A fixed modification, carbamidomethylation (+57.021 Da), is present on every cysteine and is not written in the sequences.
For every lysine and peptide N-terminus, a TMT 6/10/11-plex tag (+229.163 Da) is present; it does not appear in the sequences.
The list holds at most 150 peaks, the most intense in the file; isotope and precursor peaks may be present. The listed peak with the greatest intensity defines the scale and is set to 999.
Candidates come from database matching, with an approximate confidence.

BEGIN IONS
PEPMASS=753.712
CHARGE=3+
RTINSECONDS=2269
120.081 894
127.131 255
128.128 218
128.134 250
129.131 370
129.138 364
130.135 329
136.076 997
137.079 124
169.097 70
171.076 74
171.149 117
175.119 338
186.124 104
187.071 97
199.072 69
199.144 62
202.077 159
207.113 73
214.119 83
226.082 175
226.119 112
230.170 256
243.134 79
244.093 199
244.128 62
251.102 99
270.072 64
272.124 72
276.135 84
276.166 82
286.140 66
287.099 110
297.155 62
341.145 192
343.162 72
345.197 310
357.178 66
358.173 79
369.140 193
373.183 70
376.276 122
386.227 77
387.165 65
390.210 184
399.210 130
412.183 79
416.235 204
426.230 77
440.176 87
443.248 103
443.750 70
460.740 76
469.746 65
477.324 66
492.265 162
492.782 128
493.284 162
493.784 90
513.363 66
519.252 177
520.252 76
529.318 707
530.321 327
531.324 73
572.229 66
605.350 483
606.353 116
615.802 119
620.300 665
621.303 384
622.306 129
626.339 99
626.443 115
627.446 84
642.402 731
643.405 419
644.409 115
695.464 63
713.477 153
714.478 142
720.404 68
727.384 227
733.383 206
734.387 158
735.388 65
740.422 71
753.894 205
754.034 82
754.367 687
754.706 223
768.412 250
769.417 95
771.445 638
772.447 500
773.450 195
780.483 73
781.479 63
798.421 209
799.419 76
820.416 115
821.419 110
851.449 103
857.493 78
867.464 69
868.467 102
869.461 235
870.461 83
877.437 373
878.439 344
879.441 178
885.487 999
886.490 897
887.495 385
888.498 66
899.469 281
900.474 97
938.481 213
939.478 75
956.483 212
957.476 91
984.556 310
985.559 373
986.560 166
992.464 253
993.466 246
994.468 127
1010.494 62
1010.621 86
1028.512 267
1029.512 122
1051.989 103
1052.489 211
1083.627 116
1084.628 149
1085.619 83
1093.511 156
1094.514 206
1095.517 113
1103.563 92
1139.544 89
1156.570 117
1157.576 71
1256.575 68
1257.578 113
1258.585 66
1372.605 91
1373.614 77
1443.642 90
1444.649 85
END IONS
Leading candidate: N(+0.98)FIYTSFQETATNISHR (confident)
Mods: deamidation on N1
Elemental formula: C98[13C]4H152N25[15N]O32
Monoisotopic mass: 2258.1171 Da
Explained intensity: 30%
Cleavages seen: 13 of 16
Observed mass: 2258.114 Da
Stretches of unproven order: S6-F7, N13-I14, S15-H16
Fragment ions:
imm(F): 120.081
reporter: 127.131
reporter: 128.128
reporter: 128.134
reporter: 129.131
reporter: 129.138
reporter: 130.135
imm(Y): 136.076
imm(Y) iso1: 137.079
y1+: 175.119
cleaved tag: 230.170
b1+: 345.197
y3+: 399.210
b2+: 492.265
b3+: 605.350
b3+ iso1: 606.353
y5+: 626.339
y6+: 727.384
a4+: 740.422
b4+: 768.412
b4+ iso1: 769.417
y7+: 798.421
y7+ iso1: 799.419
b5-H2O+: 851.449
b5+: 869.461
b5+ iso1: 870.461
y8+: 899.469
y8+ iso1: 900.474
b6-H2O+: 938.481
b6-H2O+ iso1: 939.478
y9-H2O+: 1010.494
y9+: 1028.512
y9+ iso1: 1029.512
b7+: 1103.563
y10-NH3+: 1139.544
y10+: 1156.570
y10+ iso1: 1157.576

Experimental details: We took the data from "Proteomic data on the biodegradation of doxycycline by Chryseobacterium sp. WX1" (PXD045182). Source species: Chryseobacterium sp. P567. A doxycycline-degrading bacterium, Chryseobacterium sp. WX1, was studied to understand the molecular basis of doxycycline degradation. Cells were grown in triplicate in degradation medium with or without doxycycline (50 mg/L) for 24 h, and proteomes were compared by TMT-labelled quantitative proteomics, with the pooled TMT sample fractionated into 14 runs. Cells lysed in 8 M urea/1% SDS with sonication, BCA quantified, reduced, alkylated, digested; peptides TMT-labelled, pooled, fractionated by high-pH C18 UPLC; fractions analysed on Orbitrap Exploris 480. Conditions of this sample: strain: WX1; material: cells; time: 24 h; medium: doxycycline degradation medium. Digestion was done with trypsin. Measured on Orbitrap Exploris 480 (HCD).